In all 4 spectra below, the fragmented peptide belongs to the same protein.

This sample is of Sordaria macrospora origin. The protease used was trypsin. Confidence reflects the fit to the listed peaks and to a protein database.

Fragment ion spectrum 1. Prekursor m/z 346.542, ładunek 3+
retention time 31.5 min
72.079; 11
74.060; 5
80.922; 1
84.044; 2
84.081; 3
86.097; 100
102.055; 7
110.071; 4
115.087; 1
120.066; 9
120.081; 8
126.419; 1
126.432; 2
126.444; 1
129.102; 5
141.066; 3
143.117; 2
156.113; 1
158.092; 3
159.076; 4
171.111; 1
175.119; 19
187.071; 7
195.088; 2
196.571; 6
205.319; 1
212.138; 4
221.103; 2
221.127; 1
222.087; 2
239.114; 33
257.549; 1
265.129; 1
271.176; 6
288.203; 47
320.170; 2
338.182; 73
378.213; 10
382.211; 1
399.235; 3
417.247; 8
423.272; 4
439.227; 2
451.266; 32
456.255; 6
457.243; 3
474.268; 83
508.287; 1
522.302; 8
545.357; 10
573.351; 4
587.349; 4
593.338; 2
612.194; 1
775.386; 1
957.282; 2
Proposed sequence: THVLLGELR
Confidence: very high, 99%
Assigned peaks:
- imm V, 72.079
- a1, 74.060
- imm E-18, 84.044
- imm L/I, 86.097
- imm E, 102.055
- imm H, 110.071
- int. LG-28, 143.117
- y1-17, 158.092
- int. GE-28, 159.076
- int. LG, 171.111
- y1, 175.119
- int. GE, 187.071
- b2-18, 221.103
- b2, 239.114
- y2-17, 271.176
- y2, 288.203
- b3-18, 320.170
- b3, 338.182
- y3-18, 399.235
- y3, 417.247
- a4, 423.272
- b4, 451.266
- y4-18, 456.255
- y4-17, 457.243
- y4, 474.268
- y5, 587.349

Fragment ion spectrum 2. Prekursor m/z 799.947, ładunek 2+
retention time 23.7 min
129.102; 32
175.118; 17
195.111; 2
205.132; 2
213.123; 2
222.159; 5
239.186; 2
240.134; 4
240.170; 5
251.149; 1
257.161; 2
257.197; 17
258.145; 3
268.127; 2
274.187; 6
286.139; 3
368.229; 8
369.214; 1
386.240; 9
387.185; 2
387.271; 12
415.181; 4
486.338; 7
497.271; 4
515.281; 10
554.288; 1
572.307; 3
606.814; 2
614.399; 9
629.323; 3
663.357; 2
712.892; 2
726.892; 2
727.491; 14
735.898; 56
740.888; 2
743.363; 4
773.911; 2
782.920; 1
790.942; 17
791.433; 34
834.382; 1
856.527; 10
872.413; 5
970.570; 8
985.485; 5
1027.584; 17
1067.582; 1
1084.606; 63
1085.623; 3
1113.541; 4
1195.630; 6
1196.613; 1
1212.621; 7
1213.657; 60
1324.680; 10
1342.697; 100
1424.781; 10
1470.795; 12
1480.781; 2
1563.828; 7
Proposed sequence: KKEEGGNELQVLVR
Confidence: very high, 99%
Assigned peaks:
- y1, 175.118
- b2-18, 239.186
- int. KE-18, 240.134
- b2-17, 240.170
- y2-17, 257.161
- b2, 257.197
- int. KE, 258.145
- y2, 274.187
- b3-18, 368.229
- b3-17, 369.214
- b3, 386.240
- int. KEE, 387.185
- y3, 387.271
- y4, 486.338
- b4-18, 497.271
- b4, 515.281
- b5-18, 554.288
- b5, 572.307
- b11^2+, 606.814
- y5, 614.399
- b6, 629.323
- b12^2+, 663.357
- b13^2+, 712.892
- y13-18^2+, 726.892
- y6, 727.491
- y13^2+, 735.898
- b7, 743.363
- prec-18^2+, 790.942
- prec-17^2+, 791.433
- y7, 856.527
- b8, 872.413
- y8, 970.570
- b9, 985.485
- y9, 1027.584
- y10-17, 1067.582
- y10, 1084.606
- b10, 1113.541
- y11-18, 1195.630
- y11-17, 1196.613
- b11, 1212.621
- y11, 1213.657
- y12-18, 1324.680
- y12, 1342.697
- b13, 1424.781
- y13, 1470.795

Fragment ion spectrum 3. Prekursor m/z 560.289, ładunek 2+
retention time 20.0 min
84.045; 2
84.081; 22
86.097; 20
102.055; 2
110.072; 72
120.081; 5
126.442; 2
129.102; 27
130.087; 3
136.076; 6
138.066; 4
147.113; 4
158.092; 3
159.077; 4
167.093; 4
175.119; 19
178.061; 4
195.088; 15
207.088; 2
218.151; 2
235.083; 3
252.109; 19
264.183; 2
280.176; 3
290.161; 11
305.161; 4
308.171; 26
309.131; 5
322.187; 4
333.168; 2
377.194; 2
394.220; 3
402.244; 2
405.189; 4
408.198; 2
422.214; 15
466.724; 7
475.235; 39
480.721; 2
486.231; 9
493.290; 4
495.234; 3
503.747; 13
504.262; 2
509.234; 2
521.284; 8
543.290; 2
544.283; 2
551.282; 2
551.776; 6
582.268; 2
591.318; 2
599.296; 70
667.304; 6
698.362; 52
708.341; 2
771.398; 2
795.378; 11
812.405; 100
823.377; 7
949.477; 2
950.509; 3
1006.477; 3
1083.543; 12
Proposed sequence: LGHNVGGYFR
Confidence: very high, 99%
Assigned peaks:
- imm L/I, 86.097
- imm H, 110.072
- imm F, 120.081
- imm Y, 136.076
- y1-17, 158.092
- int. GH-28, 167.093
- y1, 175.119
- int. GH, 195.088
- int. HN, 252.109
- a3, 280.176
- b3-18, 290.161
- y2-17, 305.161
- b3, 308.171
- int. GHN, 309.131
- y2, 322.187
- a4, 394.220
- b4-17, 405.189
- int. GHNV, 408.198
- b4, 422.214
- y8-17^2+, 466.724
- y8^2+, 475.235
- a5, 493.290
- y9-17^2+, 495.234
- y9^2+, 503.747
- b5-17, 504.262
- b5, 521.284
- prec-18^2+, 551.282
- prec-17^2+, 551.776
- y5-17, 582.268
- y5, 599.296
- y6, 698.362
- y7-17, 795.378
- y7, 812.405
- y9, 1006.477

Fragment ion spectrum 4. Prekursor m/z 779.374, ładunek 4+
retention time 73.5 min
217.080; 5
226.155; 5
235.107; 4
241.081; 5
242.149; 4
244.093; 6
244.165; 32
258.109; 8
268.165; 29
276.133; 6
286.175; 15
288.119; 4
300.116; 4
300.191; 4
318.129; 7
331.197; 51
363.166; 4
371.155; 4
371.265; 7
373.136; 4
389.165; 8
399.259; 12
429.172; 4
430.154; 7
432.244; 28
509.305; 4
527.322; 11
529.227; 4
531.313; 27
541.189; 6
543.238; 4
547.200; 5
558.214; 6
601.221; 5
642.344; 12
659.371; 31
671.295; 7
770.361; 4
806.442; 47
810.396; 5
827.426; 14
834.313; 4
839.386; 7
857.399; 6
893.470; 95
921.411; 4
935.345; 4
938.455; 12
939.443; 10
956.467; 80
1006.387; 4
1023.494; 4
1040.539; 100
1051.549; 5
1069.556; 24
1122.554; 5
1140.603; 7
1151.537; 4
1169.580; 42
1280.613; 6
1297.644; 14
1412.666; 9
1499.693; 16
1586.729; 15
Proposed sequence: VSVLQDGQEIATTDASSDQEFSFQVTSPK
Confidence: very high, 99%
Assigned peaks:
- int. TD, 217.080
- y2-18, 226.155
- int. FS, 235.107
- int. LQ, 242.149
- int. QD, 244.093
- y2, 244.165
- int. QE, 258.109
- b3-18, 268.165
- int. FQ, 276.133
- b3, 286.175
- int. TDA, 288.119
- int. TTD-18, 300.116
- int. SVL, 300.191
- int. TTD, 318.129
- y3, 331.197
- int. SFQ, 363.166
- a4, 371.265
- int. DQE, 373.136
- int. ATTD, 389.165
- b4, 399.259
- int. QDGQ, 429.172
- int. DGQE, 430.154
- y4, 432.244
- b5-18, 509.305
- b5, 527.322
- y5, 531.313
- b6, 642.344
- y6, 659.371
- y7, 806.442
- b8-17, 810.396
- b8, 827.426
- y8, 893.470
- b9-18, 938.455
- b9-17, 939.443
- b9, 956.467
- y9, 1040.539
- b10-18, 1051.549
- b10, 1069.556
- y10, 1169.580
- y11-17, 1280.613
- y11, 1297.644
- y12, 1412.666
- y13, 1499.693
- y14, 1586.729

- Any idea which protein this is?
  Glycoside hydrolase family 2 protein (SMACR_00262, A0A8S9A1G0).

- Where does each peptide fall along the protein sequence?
  LGHNVGGYFR (210-219), KKEEGGNELQVLVR (230-243), VSVLQDGQEIATTDASSDQEFSFQVTSPK (317-345), THVLLGELR (621-629).

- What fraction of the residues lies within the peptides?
  They cover 62 of 686 residues (9%).